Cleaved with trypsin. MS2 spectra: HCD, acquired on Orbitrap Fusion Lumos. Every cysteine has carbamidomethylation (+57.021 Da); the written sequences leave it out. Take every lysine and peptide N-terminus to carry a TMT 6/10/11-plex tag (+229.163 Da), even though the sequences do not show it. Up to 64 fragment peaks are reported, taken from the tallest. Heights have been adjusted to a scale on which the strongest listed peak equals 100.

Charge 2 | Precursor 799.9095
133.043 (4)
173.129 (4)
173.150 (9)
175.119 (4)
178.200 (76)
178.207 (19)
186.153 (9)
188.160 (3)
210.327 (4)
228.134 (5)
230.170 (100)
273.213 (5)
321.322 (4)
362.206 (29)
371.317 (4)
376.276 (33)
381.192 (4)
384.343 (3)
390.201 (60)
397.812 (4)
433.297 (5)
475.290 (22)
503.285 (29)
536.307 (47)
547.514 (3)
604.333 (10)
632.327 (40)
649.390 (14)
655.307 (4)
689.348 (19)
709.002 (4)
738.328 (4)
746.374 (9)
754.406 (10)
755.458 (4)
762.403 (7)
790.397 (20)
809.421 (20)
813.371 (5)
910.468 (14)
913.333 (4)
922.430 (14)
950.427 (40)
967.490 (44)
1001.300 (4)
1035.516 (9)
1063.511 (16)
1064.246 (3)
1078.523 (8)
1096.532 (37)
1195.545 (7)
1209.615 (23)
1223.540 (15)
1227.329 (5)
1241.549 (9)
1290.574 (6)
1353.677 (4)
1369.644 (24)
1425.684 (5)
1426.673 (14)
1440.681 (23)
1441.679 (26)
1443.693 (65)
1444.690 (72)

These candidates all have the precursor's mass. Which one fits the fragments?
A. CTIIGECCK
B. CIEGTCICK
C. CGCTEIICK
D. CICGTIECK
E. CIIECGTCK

Which one? B, CIEGTCICK.

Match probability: 0.99
Peak labels: y1 at 376.276, y2 at 536.307, y3 at 649.390, y4 at 809.421, y5 at 910.468, y6 at 967.490, y7 at 1096.532, y8 at 1209.615, b1 at 390.201, b2 at 503.285, b3 at 632.327, b4 at 689.348, b5 at 790.397, b6 at 950.427, b7 at 1063.511, b8 at 1223.540, y7-18 at 1078.523, a1 at 362.206, a2 at 475.290, a3 at 604.333, a5 at 762.403, a6 at 922.430, a7 at 1035.516, a8 at 1195.545, immonium C(cam) at 133.043, intact tag at 230.170